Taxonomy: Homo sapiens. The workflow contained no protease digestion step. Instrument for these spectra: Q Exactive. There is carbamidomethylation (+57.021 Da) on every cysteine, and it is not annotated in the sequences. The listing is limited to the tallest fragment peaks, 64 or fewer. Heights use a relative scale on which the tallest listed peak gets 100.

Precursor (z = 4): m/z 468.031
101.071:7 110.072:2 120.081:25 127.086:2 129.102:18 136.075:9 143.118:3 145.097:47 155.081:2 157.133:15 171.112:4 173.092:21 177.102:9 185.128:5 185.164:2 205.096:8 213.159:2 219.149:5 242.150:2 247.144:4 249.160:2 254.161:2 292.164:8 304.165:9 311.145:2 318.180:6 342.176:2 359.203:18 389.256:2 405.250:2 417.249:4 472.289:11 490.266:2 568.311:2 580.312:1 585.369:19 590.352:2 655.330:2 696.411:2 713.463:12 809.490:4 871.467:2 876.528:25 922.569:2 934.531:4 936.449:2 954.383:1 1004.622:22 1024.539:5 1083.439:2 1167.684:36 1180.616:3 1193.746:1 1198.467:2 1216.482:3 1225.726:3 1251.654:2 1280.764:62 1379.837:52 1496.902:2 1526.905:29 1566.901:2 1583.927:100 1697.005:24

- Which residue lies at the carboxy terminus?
  That is serine (S).

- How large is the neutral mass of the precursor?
  Computed: 1868.095 Da. Method: (m/z − 1.00728) × 4.

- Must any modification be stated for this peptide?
  No, nothing to report.

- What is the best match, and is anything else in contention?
  TALGFVLYKYKLLPRS
Confidence: near certain, 99%

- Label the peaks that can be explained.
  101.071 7 n/a
110.072 2 n/a
120.081 25 imm. F
127.086 2 n/a
129.102 18 n/a
136.075 9 imm. Y
143.118 3 LG-CO internal
145.097 47 a2
155.081 2 b2-H2O
157.133 15 AL-CO internal
171.112 4 LG internal
173.092 21 b2
177.102 9 GF-CO internal
185.128 5 AL internal
185.164 2 VL-CO internal
205.096 8 GF internal
213.159 2 VL internal
219.149 5 FV-CO internal
242.150 2 ALG internal
247.144 4 FV internal
249.160 2 n/a
254.161 2 PR internal
292.164 8 YK internal
304.165 9 GFV internal
311.145 2 n/a
318.180 6 LGF internal
342.176 2 y3-NH3
359.203 18 y3
389.256 2 n/a
405.250 2 LYK internal
417.249 4 LGFV internal
472.289 11 y4
490.266 2 b5
568.311 2 LYKY internal
580.312 1 n/a
585.369 19 y5
590.352 2 n/a
655.330 2 n/a
696.411 2 n/a
713.463 12 y6
809.490 4 n/a
871.467 2 n/a
876.528 25 y7
922.569 2 n/a
934.531 4 n/a
936.449 2 n/a
954.383 1 n/a
1004.622 22 y8
1024.539 5 n/a
1083.439 2 n/a
1167.684 36 y9
1180.616 3 n/a
1193.746 1 n/a
1198.467 2 n/a
1216.482 3 n/a
1225.726 3 n/a
1251.654 2 n/a
1280.764 62 y10
1379.837 52 y11
1496.902 2 n/a
1526.905 29 y12
1566.901 2 y13-NH3
1583.927 100 y13
1697.005 24 y14